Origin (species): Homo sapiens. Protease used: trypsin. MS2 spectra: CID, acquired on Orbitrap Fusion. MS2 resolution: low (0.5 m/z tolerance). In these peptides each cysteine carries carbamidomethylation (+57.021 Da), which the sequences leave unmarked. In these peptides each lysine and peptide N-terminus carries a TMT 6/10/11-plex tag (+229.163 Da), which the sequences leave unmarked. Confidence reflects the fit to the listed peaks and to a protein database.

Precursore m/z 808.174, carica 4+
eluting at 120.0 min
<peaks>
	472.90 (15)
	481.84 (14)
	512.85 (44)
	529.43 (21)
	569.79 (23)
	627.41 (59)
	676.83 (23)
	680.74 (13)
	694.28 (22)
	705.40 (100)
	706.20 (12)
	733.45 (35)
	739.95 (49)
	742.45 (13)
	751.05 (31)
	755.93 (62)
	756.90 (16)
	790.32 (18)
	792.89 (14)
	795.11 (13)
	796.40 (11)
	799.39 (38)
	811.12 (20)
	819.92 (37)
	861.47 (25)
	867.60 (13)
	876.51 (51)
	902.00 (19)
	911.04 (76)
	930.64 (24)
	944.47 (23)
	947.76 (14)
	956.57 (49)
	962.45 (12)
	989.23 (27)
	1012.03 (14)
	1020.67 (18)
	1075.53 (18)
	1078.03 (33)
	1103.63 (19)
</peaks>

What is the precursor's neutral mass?
3228.667 Da [(m/z − 1.00728) × 4].

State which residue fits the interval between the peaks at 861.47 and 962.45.
The separation is 100.98, consistent with threonine (T) at residue mass 101.05.

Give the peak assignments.
733.45,y4
512.85,y7(2+)
569.79,y8(2+)
627.41,y9(2+)
676.83,y10(2+)
705.40,y11(2+)
755.93,y12(2+)
819.92,y13(2+)
876.51,y14(2+)
956.57,y15(2+)
1020.67,y16(2+)
1078.03,y17(2+)
861.47,b6
962.45,b7
1075.53,b8
796.40,b12(2+)
911.04,b14(2+)
989.23,b16(2+)
1103.63,b18(2+)
944.47,b7-H2O
930.64,b15-H2O(2+)
902.00,y22(3+) or b14-H2O(2+)

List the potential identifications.
VTPNGYTLDQCIQTGVDNPGHPFIK [99%]

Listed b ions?
b6, b7, b8, b12, b14, b16 and b18.

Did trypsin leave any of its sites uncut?
No missed sites.